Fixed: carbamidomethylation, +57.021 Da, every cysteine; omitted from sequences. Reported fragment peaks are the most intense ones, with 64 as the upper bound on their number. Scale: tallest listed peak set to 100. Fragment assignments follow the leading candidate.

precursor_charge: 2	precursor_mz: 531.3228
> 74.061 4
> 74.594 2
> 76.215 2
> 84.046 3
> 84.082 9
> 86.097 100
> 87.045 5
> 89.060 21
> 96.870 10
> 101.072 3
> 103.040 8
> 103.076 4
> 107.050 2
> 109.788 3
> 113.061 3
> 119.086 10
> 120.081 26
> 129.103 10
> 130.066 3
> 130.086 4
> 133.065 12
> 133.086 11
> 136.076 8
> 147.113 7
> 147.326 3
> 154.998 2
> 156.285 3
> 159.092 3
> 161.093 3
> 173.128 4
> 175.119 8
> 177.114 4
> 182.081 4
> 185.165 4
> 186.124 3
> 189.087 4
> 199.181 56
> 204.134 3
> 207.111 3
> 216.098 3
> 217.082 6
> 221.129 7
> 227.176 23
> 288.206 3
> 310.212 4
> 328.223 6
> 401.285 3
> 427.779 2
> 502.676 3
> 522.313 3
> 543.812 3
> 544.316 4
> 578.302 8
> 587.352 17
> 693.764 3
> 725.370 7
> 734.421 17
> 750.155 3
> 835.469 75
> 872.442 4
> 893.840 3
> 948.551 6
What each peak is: 74.06 imm(T); 84.05 imm(E-H2O); 86.10 imm(L/I); 120.08 imm(F); 175.12 y1; 199.18 a2; 227.18 b2; 288.21 y2; 310.21 b3-H2O; 328.22 b3; 401.29 y3; 522.31 p-H2O^2+; 587.35 y5; 734.42 y6; 835.47 y7; 948.55 y8
Candidate peptides:
* IITFGELLR (prob. 99%)
Matched intensity: 60%; Backbone bonds with an ion: 7 of 8; From protein: Acetyl-coenzyme A synthetase 2 (ACS2, P52910); Position in protein: 122-130

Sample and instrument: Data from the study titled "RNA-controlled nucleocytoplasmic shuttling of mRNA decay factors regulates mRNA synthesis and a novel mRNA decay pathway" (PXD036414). Organism: Saccharomyces cerevisiae. Recorded for this sample: treatment: anti-FLAG pull-down (bait Xrn1-FLAG); extract: SDS-PAGE in-gel tryptic digest. The enzyme used for digestion was trypsin. Spectra from Q Exactive, fragmentation method HCD.